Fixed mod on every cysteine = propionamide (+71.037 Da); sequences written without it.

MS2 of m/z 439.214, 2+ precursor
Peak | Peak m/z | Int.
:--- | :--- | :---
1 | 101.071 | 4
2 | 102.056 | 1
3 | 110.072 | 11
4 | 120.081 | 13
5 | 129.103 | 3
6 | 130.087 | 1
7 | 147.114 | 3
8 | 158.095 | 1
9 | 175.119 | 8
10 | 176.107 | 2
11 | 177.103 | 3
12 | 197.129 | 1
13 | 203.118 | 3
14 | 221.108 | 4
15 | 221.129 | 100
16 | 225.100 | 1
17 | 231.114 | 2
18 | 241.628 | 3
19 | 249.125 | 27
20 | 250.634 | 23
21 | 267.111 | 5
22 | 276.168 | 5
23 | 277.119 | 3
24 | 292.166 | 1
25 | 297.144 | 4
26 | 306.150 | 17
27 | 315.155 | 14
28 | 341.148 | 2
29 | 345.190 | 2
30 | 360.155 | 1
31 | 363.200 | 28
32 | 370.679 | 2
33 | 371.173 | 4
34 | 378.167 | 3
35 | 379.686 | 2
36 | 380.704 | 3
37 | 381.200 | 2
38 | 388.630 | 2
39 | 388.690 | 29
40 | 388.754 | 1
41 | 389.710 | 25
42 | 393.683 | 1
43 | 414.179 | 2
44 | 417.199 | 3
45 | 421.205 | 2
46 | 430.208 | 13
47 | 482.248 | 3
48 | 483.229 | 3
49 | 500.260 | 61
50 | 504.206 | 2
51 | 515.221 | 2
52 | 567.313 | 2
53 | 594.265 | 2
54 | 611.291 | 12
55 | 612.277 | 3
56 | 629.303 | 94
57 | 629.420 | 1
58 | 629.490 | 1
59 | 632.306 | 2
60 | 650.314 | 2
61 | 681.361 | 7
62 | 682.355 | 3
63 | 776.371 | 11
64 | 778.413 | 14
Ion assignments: 175.12 = y1+ +R, 276.17 = y2+ +T, 363.20 = y3+ +S, 500.26 = y4+ +H, 250.63 = y4++, 629.30 = y5+ +E, 315.16 = y5++, 776.37 = y6+ +F, 388.69 = y6++, 249.13 = b2+ +TF, 378.17 = b3+ +E, 158.10 = y1-NH3+, 345.19 = y3-H2O+, 482.25 = y4-H2O+, 483.23 = y4-NH3+, 241.63 = y4-H2O++, 611.29 = y5-H2O+, 612.28 = y5-NH3+, 306.15 = y5-H2O++, 379.69 = y6-H2O++, 231.11 = b2-H2O+, 360.16 = b3-H2O+, 221.13 = a2+, 430.21 = precursor-H2O++, 225.10 = HS internal, 267.11 = EH internal, 277.12 = FE internal, 414.18 = FEH internal, 102.06 = imm(E), 110.07 = imm(H), 120.08 = imm(F)
Plausible peptides:
1) TFEHSTR | 99%
Chemical formula: C37H56N12O13
Matched intensity: 81%
Bond coverage: 6 of 6
From protein: 3-deoxy-D-arabinoheptulosonate-7-phosphate synthase (SAMN02745219_00384, A0A1M6BBX5)
Order not fixed by the main ion series: none

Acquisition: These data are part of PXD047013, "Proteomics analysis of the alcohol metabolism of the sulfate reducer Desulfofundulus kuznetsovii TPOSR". Organism(s): Desulfofundulus sp. TPOSR. Experimental condition: strain: TPOSR (DSM 110707); genome: GCF_011393055.1; material: cells; treatment: lactate (20 mM) as electron donor; time: mid-exponential phase. The protein sample was treated with trypsin for digestion. Tandem mass spectra were obtained on Orbitrap Exploris 480 by means of HCD fragmentation.